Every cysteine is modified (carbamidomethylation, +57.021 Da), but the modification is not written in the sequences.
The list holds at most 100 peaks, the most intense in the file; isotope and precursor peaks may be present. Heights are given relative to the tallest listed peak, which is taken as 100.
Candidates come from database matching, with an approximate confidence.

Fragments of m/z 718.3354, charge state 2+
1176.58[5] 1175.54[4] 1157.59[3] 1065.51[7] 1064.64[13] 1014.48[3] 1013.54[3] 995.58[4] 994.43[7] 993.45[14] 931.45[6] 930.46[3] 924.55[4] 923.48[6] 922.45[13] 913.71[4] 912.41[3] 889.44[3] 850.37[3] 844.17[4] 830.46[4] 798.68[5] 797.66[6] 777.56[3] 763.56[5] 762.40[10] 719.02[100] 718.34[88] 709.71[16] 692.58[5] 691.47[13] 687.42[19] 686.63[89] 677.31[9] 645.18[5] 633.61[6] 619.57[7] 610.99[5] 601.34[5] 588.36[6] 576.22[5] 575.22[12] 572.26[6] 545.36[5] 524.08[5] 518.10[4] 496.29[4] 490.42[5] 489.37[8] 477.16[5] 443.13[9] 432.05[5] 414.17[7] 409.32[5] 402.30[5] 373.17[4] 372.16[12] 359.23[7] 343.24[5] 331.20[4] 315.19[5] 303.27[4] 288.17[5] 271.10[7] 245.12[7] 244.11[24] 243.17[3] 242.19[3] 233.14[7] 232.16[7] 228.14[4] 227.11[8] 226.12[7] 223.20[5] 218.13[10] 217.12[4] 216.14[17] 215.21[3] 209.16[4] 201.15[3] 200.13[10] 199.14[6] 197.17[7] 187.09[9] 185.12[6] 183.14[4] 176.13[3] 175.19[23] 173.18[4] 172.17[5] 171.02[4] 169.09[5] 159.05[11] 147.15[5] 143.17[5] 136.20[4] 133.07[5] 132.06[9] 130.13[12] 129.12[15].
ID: GWQAACASDSALAK
Confidence in the match: almost certain, 99%
Runners-up: none found
Mods: only the fixed ones
Molecular formula: C60H94N18O21S
Error: +0.1 ppm
Matched intensity: 27%
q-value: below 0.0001
Species: Mycolicibacterium smegmatis
Measured neutral mass: 1434.656 Da
Stretches of unproven order: G1-W2, S8-D9
Annotation:
y1+ +K	147.15
y2+ +A	218.13
y3+ +L	331.20
y4+ +A	402.30
y5+ +S	489.37
y7+ +SD	691.47
y8+ +A	762.40
y9+ +C	922.45
y10+ +A	993.45
y11+ +A	1064.64
b2+ +GW	244.11
b3+ +Q	372.16
b4+ +A	443.13
y1-H2O+	129.12
y2-H2O+	200.13
y12-NH3+	1175.54
b2-H2O+	226.12
b2-NH3+	227.11
b5-H2O+	496.29
a2+	216.14
imm W	159.05
b3+ isotope	373.17
y7+ isotope	692.58
y8+ isotope	763.56
y9+ isotope	923.48
y10+ isotope	994.43
y11+ isotope	1065.51

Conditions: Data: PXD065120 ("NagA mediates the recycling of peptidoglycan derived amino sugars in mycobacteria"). The material is from Mycolicibacterium smegmatis. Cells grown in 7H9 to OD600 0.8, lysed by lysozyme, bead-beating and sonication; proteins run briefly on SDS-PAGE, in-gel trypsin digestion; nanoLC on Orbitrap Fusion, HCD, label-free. Experimental condition: material: whole cells; medium: Middlebrook 7H9; time: mid-exponential phase (OD600 0.8); genotype: nagA deletion mutant. The protease here was trypsin. Data acquired on Orbitrap Fusion. Fragments were measured at unit resolution, so match them within 0.5 m/z.